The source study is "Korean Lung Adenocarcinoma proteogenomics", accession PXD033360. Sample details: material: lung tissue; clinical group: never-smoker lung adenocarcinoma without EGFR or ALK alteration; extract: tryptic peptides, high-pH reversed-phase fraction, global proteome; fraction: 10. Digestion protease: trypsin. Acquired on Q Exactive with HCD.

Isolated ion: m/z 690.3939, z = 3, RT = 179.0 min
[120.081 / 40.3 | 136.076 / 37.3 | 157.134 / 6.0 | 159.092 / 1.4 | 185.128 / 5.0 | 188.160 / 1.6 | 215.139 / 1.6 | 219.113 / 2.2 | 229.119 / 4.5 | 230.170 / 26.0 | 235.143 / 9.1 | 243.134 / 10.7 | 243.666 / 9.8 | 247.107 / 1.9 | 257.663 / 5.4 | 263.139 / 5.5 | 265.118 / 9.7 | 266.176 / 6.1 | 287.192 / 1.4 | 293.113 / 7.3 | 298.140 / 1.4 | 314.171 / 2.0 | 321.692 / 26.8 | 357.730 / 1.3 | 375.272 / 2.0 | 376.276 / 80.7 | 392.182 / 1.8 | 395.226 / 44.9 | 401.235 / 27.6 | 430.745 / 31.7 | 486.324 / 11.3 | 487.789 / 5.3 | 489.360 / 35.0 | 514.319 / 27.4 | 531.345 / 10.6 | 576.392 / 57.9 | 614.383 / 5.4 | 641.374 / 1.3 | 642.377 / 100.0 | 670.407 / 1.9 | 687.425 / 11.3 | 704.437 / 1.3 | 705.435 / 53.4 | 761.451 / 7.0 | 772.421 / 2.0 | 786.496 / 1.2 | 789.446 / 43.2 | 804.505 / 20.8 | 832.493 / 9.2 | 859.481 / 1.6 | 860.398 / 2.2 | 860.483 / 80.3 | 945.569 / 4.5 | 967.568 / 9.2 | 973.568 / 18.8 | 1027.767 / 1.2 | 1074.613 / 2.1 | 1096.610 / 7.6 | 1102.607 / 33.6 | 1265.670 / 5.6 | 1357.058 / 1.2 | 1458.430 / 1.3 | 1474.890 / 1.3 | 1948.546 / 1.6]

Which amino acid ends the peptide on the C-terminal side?
The residue is lysine (K).

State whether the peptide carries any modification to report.
Yes; a TMT 6/10/11-plex tag on the N-terminus and a TMT 6/10/11-plex tag on K14.

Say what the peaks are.
376.276: y1 | 489.360: y2 | 576.392: y3 | 705.435: y4 | 804.505: y5 | 967.568: y6 | 1096.610: y7 | 287.192: b1 | 401.235: b2 | 514.319: b3 | 642.377: b4 | 789.446: b5 | 860.483: b6 | 973.568: b7 | 1102.607: b8 | 1265.670: b9 | 687.425: y4-18 | 786.496: y5-18 | 772.421: b5-17 | 486.324: a3 | 614.383: a4 | 761.451: a5 | 832.493: a6 | 945.569: a7 | 1074.613: a8 | 157.134: internal AI-28 | 185.128: internal AI | 215.139: internal IE-28 | 219.113: internal FA | 229.119: internal VE | 235.143: internal YV-28 | 243.134: internal IE | 263.139: internal YV | 265.118: internal EY-28 | 293.113: internal EY | 314.171: internal AIE | 392.182: internal EYV | 120.081: immonium F | 136.076: immonium Y | 230.170: cleaved tag

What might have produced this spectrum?
[+229.1629]-GNIQFAIEYVESLK[+229.1629]
Posterior probability: 0.99
Other contenders: none

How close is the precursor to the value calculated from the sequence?
A theoretical m/z of 690.3943 puts the error at -0.6 ppm.

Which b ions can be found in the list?
b1, b2, b3, b4, b5, b6, b7, b8 and b9.

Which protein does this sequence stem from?
Synaptotagmin-like protein 2 (SYTL2, Q9HCH5), residues 630 to 643.

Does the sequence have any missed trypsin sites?
No missed sites.